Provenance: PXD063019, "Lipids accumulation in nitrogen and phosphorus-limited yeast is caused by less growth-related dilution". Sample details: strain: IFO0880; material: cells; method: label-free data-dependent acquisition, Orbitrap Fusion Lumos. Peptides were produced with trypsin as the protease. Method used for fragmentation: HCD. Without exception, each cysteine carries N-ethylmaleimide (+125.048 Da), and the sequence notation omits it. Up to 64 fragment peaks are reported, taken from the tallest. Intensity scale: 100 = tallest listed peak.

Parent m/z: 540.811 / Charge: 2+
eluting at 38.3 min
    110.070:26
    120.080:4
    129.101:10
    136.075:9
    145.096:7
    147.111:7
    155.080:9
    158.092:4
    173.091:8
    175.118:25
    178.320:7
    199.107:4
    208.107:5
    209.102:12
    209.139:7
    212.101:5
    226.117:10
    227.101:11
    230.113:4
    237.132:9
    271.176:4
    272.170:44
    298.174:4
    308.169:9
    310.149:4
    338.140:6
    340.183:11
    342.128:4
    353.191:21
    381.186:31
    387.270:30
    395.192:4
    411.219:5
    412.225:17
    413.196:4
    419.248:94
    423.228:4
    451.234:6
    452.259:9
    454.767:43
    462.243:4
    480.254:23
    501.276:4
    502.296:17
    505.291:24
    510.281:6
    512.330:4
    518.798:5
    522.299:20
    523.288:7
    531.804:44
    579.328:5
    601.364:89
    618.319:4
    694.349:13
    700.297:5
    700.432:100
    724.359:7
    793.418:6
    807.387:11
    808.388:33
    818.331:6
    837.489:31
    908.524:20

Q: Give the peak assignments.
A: 700.432 (y6) | 419.248 (y7++) | 601.364 (y5) | 531.804 (prec-H2O++) | 454.767 (y8++) | 837.489 (y7) | 381.186 (b4) | 387.270 (y3) | 110.070 (H immonium) | 175.118 (y1) | 505.291 (y9++) | 480.254 (b5) | 353.191 (a4) | 908.524 (y8) | 502.296 (y4) | 694.349 (b7) | 209.102 (int(AH)) | 226.117 (b3-H2O) | 452.259 (a5) | 155.080 (b2-H2O) | 308.169 (int(AHV)) | 237.132 (int(HV)) | 173.091 (b2) | 145.096 (a2) | 209.139 (int(HV-CO)) | 793.418 (b8) | 271.176 (y2-NH3) | 310.149 (int(TAH)) | 158.092 (y1-NH3) | 462.243 (b5-H2O)

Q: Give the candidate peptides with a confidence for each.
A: ATAHVVDVLR
P(correct): 99%

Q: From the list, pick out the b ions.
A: b2, b4, b5, b7 and b8.